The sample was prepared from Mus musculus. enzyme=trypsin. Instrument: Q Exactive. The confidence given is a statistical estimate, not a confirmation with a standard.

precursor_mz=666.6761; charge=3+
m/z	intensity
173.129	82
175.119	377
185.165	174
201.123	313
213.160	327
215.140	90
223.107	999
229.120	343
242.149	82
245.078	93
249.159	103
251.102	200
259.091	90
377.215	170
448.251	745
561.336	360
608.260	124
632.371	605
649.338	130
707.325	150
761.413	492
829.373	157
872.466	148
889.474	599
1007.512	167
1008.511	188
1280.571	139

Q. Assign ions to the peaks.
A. 175.119 [y1 +R], 377.215 [y3 +TT], 448.251 [y4 +A], 561.336 [y5 +L], 632.371 [y6 +A], 761.413 [y7 +E], 889.474 [y8 +Q], 251.102 [b2 +SY], 608.260 [b5 +EDL], 707.325 [b6 +V], 223.107 [a2], 173.129 [int(VT-CO)], 185.165 [int(LV-CO)], 201.123 [int(VT)], 213.160 [int(LV)], 215.140 [int(TL)], 229.120 [int(DL)], 242.149 [int(LQ)], 245.078 [int(ED)]

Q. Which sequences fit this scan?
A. {"SYEDLVTSTLQEALATTR": "confident"}

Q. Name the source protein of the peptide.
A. E3 ubiquitin-protein ligase RNF213 (Rnf213, E9Q555), residues 865 to 882.

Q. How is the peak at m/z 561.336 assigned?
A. The ion observed at m/z 561.336 is y5. It represents the last 5 residues (LATTR), charge 1+.

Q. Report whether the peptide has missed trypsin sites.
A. No.